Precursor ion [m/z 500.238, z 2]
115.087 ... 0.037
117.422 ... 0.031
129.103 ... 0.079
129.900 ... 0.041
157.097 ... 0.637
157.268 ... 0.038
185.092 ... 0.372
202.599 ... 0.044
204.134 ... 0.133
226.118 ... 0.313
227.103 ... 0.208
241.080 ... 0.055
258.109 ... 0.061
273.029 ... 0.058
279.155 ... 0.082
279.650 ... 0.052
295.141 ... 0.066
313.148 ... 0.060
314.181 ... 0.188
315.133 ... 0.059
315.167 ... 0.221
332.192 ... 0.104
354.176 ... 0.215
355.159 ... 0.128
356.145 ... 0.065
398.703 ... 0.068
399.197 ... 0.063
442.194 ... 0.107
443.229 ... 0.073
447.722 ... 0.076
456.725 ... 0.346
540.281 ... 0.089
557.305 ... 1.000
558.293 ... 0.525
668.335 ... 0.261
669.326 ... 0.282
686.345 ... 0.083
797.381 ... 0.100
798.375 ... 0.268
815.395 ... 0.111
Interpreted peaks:
* 129.103 = y_1-18
* 157.097 = a_2
* 185.092 = b_2
* 204.134 = y_2
* 226.118 = internal-PQ
* 227.103 = internal-PQ[Deamidated]
* 279.155 = y_5^2+
* 314.181 = y_3-18
* 315.167 = y_3-17
* 332.192 = y_3
* 354.176 = internal-PQQ
* 355.159 = internal-EPQ
* 356.145 = internal-PQ[Deamidated]E
* 399.197 = y_7-18^2+
* 443.229 = y_4-17
* 447.722 = y_8-18^2+
* 456.725 = y_8^2+
* 540.281 = y_5-17
* 557.305 = y_5
* 668.335 = y_6-18
* 669.326 = y_6-17
* 686.345 = y_6
* 797.381 = y_7-18
* 815.395 = y_7
Best match: SPQ[Deamidated]EPQQGK, probability 60% or SPQEPQ[Deamidated]QGK, probability 35%
The fragments leave the site open.
From protein: Lck-interacting transmembrane adapter 1 (LIME1, Q9H400)
Species: Homo sapiens
Precursor neutral mass: 998.461 Da

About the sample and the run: Taxon: Homo sapiens. Peptides were generated by digestion with trypsin. Which fragmentation method? HCD.